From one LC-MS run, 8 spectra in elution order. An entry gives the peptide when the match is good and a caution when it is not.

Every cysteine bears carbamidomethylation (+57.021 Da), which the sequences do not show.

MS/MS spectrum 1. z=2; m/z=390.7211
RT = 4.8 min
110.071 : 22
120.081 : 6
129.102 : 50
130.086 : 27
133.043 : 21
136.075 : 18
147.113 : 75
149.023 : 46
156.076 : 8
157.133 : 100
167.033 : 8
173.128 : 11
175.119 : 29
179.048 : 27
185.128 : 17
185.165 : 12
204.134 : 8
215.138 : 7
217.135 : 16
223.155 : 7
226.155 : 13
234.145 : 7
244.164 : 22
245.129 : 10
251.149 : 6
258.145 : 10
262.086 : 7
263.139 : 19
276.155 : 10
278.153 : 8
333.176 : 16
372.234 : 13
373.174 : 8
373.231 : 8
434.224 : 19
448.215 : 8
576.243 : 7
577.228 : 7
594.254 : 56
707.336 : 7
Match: HLASPAGK
Match confidence: strong
Explained intensity: 26%
Order not shown by the fragments: H1-L2, A3-A6
Fragment annotation: imm. H at 110.071, y1-H2O at 129.102, y1-NH3 at 130.086, y1 at 147.113, y2 at 204.134, a2 at 223.155, b2 at 251.149, y3-NH3 at 258.145

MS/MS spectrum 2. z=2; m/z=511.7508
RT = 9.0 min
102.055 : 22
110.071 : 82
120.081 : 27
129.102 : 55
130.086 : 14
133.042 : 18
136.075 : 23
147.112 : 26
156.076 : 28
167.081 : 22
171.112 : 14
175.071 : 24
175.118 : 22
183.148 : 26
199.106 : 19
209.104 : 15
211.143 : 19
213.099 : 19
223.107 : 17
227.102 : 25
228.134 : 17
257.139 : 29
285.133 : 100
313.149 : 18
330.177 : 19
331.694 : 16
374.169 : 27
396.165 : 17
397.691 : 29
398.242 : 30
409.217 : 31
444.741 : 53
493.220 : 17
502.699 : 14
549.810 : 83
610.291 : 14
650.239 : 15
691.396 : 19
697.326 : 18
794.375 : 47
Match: DSETSAALTK
Match confidence: weak
Fragment annotation: imm. E at 102.055, y1-H2O at 129.102, y1-NH3 at 130.086, y1 at 147.112, a2 at 175.071, y7 at 691.396

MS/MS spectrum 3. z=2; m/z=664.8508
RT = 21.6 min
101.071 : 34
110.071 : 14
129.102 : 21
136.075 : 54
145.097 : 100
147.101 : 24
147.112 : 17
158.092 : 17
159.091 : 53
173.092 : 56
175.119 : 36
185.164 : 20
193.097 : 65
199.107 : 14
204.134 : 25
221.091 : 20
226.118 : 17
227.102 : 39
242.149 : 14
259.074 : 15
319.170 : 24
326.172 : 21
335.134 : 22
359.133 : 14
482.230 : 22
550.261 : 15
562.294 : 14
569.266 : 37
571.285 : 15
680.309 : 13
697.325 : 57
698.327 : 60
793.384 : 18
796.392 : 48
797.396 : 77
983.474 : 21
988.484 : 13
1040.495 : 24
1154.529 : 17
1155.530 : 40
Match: VLQYDVHVAER
Match confidence: weak
Not ruled out: ATEFTRSLTFR - very weak
Fragment annotation, taking the likeliest candidate: imm. Q at 101.071, imm. H at 110.071, imm. Y at 136.075, y1-NH3 at 158.092, y1 at 175.119, a2 at 185.164, y9-NH3²⁺ at 550.261, y8 at 988.484

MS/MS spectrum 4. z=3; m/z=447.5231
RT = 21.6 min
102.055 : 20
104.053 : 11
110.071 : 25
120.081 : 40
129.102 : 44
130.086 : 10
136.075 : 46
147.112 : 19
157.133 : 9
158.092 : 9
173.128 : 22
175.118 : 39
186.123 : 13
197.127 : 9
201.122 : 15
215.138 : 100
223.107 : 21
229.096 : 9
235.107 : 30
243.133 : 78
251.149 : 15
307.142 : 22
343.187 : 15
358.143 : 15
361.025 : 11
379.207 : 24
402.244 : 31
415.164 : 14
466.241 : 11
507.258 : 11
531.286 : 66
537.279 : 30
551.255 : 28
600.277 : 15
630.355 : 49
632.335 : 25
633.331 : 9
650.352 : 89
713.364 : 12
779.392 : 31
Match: TSDHDFMSICK
Match confidence: weak
Not ruled out: TSDHDFMSLCK - weak
Fragment annotation, taking the likeliest candidate: imm. M at 104.053, imm. H at 110.071, imm. F at 120.081, y1-H2O at 129.102, y1-NH3 at 130.086, y1 at 147.112, y2 at 307.142, y4 at 507.258

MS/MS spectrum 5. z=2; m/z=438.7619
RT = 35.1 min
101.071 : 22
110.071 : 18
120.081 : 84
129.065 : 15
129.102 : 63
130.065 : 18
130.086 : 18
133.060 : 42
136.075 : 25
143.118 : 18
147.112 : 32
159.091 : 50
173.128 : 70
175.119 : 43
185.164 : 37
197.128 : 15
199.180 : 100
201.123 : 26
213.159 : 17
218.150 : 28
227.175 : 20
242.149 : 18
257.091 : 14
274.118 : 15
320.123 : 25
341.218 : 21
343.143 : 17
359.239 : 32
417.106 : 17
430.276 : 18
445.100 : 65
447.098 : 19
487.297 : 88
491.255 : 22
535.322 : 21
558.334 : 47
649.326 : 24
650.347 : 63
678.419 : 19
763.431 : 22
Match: LIDFGLAK
Match confidence: moderate
Not ruled out: IIDFGLAK - very weak
Fragment annotation, taking the likeliest candidate: imm. F at 120.081, y1-H2O at 129.102, y1-NH3 at 130.086, y1 at 147.112, a2 at 199.180, y2-NH3 at 201.123, y2 at 218.150, b2 at 227.175, internal GLA at 242.149, internal DFG at 320.123, y5 at 535.322, y6 at 650.347, y7 at 763.431
Another precursor seems to contribute: VLQLETAAGAAIR (3+, m/z 438.26): y1 at 175.119, b2 at 213.159, b3 at 341.218, y3 at 359.239, y4 at 430.276, y5 at 487.297, y6 at 558.334

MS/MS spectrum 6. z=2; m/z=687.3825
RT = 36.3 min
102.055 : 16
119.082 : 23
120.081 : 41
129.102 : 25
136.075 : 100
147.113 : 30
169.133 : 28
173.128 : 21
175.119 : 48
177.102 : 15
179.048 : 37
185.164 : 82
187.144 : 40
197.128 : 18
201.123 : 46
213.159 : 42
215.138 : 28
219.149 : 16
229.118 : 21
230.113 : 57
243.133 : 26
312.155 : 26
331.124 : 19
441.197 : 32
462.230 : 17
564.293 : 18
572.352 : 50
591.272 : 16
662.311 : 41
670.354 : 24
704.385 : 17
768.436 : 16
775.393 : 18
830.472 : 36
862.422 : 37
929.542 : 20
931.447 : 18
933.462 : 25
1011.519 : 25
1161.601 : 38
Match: LVTDLQSEIIDK
Match confidence: strong
Explained intensity: 20%
Order not shown by the fragments: L1-V2, T3-Q6, S7-D11
Fragment annotation: imm. E at 102.055, y1-H2O at 129.102, y1 at 147.113, a2 at 185.164, b2 at 213.159, y6 at 704.385, y10 at 1161.601

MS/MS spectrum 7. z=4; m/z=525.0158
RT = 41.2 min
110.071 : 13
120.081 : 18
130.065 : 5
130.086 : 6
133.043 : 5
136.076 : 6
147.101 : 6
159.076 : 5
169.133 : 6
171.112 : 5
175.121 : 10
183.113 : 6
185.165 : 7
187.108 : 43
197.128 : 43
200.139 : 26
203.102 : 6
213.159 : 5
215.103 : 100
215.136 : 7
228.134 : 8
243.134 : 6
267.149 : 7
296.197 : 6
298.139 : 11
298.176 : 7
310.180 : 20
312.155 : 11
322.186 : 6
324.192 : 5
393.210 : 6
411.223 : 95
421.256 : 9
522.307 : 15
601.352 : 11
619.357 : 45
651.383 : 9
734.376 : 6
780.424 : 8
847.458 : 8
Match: NIELHGVTHMSCVPTVFR
Match confidence: strong
Explained intensity: 31%
Order not shown by the fragments: N1-I2, E3-V13
Fragment annotation: imm. H at 110.071, imm. F at 120.081, imm. C(cam) at 133.043, y1 at 175.121, a2 at 200.139, b2 at 228.134, internal VPT at 298.176, y5²⁺ at 310.180, y2 at 322.186, y3 at 421.256, y4 at 522.307, y5-H2O at 601.352, y5 at 619.357

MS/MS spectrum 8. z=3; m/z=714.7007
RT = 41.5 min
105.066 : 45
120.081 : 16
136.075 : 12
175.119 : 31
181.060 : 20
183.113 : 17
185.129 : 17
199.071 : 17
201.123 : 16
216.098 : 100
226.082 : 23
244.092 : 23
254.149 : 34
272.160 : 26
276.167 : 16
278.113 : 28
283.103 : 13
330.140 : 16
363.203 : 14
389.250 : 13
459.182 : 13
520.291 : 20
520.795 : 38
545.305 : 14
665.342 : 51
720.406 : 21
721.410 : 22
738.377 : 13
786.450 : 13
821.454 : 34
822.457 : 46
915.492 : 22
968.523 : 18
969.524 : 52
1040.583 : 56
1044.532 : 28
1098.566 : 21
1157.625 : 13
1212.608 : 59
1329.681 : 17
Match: ENGQTALVPLFHSQDTISGK
Match confidence: weak
Fragment annotation: imm. F at 120.081, a2 at 216.098, b2-H2O at 226.082, b2 at 244.092, b3-H2O at 283.103, y12²⁺ at 665.342, y12 at 1329.681
Another precursor seems to contribute: SQNEFTSIMLTR (2+, m/z 713.85): y1 at 175.119, y2 at 276.167, b3 at 330.140, y3 at 389.250, b4 at 459.182, y4 at 520.291, y6 at 720.406, y7 at 821.454, y8 at 968.523

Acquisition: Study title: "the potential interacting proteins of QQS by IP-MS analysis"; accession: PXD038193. The specimen is from Arabidopsis thaliana. Recorded for this sample: material: anthers; time: flower stage 12-15; genotype: wild type; extract: anti-FLAG immunoprecipitation. Digestion of the proteins employed trypsin. MS2 spectra: HCD, acquired on LTQ.